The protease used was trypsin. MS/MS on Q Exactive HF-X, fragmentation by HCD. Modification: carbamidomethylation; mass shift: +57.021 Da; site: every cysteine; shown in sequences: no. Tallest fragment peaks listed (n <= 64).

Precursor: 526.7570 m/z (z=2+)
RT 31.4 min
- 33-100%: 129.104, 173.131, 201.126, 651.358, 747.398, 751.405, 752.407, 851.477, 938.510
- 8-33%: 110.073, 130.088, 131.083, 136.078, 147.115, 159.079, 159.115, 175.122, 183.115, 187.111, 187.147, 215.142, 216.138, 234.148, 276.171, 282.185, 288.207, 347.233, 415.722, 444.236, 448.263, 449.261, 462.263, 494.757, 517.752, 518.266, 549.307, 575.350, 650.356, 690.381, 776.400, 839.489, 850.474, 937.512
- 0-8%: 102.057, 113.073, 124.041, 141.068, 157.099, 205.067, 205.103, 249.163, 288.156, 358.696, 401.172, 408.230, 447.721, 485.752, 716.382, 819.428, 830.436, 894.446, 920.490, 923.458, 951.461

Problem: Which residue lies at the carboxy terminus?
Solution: Lysine, i.e. K.

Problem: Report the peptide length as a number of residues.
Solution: It has 10 residues.

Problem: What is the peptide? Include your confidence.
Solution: TGM(+15.99)GDIDISK (prob. 99%)

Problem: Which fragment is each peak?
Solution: 147.115 is y1, 234.148 is y2, 347.233 is y3, 462.263 is y4, 575.350 is y5, 690.381 is y6, 747.398 is y7, 447.721 is y8 2+, 951.461 is y9, 159.079 is b2, 129.104 is y1-H2O, 130.088 is y1-NH3, 216.138 is y2-H2O, 830.436 is y8-CH4SO, 415.722 is y8-CH4SO 2+, 141.068 is b2-H2O, 131.083 is a2, 494.757 is precursor-CH4SO 2+, 517.752 is precursor-H2O 2+
Likely also present: ISVTTTTATR, charge 2, m/z 525.80; its peaks: 175.122 is y1, 201.126 is b2, 276.171 is y2, 549.307 is y5, 650.356 is y6, 751.405 is y7, 850.474 is y8, 937.512 is y9